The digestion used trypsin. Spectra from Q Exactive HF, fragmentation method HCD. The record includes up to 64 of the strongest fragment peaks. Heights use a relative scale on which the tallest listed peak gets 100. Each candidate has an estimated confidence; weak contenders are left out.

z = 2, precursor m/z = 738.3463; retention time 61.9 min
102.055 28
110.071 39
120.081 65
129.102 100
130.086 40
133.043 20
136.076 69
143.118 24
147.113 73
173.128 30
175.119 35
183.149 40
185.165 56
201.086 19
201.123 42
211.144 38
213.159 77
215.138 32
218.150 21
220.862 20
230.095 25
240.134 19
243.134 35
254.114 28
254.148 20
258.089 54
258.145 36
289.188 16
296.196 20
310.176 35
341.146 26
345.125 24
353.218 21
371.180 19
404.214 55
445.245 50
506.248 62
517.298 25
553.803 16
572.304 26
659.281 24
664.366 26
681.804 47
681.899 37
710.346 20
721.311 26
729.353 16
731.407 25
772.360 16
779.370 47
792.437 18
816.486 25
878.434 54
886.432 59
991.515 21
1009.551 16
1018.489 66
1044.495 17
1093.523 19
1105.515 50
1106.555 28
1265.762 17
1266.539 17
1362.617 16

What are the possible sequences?
IPC(+57.02)SPFSDYVYK
Estimated probability: 99%

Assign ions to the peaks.
120.081 -> immonium F; 129.102 -> y1-H2O; 130.086 -> y1-NH3; 133.043 -> immonium C(cam); 136.076 -> immonium Y; 147.113 -> y1; 183.149 -> a2; 211.144 -> b2; 310.176 -> y2; 345.125 -> internal-PC(+57.02)S; 371.180 -> b3; 572.304 -> y4; 681.804 -> y11²⁺; 1018.489 -> y8; 1105.515 -> y9; 1362.617 -> y11

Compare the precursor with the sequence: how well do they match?
The calculated m/z is 738.3474, so the error is -1.5 ppm.

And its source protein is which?
Dihydropyrimidinase-related protein 3 (DPYSL3, Q14195), residues 469 to 480.